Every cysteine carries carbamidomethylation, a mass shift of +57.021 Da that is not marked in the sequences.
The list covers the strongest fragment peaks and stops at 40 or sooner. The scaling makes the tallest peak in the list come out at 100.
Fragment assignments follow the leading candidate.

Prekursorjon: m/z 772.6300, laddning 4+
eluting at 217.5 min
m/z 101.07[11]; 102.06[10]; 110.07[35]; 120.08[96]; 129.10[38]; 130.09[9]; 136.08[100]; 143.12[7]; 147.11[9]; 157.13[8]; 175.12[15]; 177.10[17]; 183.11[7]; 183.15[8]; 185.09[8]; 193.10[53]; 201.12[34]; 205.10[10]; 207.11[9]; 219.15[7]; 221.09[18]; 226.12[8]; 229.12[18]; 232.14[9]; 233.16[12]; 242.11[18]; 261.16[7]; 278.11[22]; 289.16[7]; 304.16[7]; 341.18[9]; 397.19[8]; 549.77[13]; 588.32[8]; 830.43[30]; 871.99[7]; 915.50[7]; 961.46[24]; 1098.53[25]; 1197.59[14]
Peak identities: 175.12 -> y1; 232.14 -> y2; 289.16 -> y3; 830.43 -> y8; 961.46 -> y9; 1098.53 -> y10; 549.77 -> y10^2+; 1197.59 -> y11; 221.09 -> b2; 278.11 -> b3; 193.10 -> a2; 177.10 -> internal GF-CO; 201.12 -> internal LD-CO; 205.10 -> internal GF; 229.12 -> internal LD; 304.16 -> internal GFV; 101.07 -> Q immonium; 102.06 -> E immonium; 110.07 -> H immonium; 120.08 -> F immonium; 136.08 -> Y immonium
Likeliest peptide: GYGFVSFYNKLDAENAIVHMGGQWLGGR via the M+1 peak
P(correct): 85%
Other contenders: n/a
Calculated mass: 3085.4869 Da
Bonds covered: 9 of 27
Order not shown by the fragments: G1-Y2, F4-I17, G21-L25

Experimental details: This sample is of Homo sapiens origin. Sample details: material: peripheral blood mononuclear cells; treatment: inflammatory stimulation plus dexamethasone; extract: nuclear proteins; method: Q Exactive LC-MS/MS. Digestion: trypsin. The experiment used HCD for fragmentation.